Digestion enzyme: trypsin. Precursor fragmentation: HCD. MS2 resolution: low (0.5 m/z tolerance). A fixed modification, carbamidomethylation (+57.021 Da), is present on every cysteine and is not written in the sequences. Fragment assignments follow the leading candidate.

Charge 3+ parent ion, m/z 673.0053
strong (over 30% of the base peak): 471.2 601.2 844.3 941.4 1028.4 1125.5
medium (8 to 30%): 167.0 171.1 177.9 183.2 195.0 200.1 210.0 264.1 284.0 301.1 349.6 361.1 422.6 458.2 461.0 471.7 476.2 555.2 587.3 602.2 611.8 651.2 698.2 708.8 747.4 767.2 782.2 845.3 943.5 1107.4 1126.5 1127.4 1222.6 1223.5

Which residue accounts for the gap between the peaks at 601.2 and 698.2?
The gap equals 97.0 and corresponds to proline (P), which has a residue mass of 97.1.

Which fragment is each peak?
587.3: y5, 747.4: y6 +C, 844.3: y7 +P, 422.6: y7^2, 941.4: y8 +P, 471.2: y8^2, 1028.4: y9 +S, 1125.5: y10 +P, 1222.6: y11 +P, 611.8: y11^2, 708.8: y13^2 +PP, 171.1: b2 +AV, 601.2: b6, 301.1: b6^2, 698.2: b7 +P, 349.6: b7^2, 651.2: y12-18^2, 602.2: b6 M+1, 845.3: y7 M+1, 1126.5: y10 M+1, 1223.5: y11 M+1

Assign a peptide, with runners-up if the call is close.
AVAQCAPPPPSPPCAELVR (prob. 99%)

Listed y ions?
y5, y6, y7, y8, y9, y10, y11 and y13.

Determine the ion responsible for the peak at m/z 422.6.
Peak m/z 422.6 -> y7^2: the last 7 residues (PCAELVR), charge 2+.

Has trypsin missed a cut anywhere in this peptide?
No, none.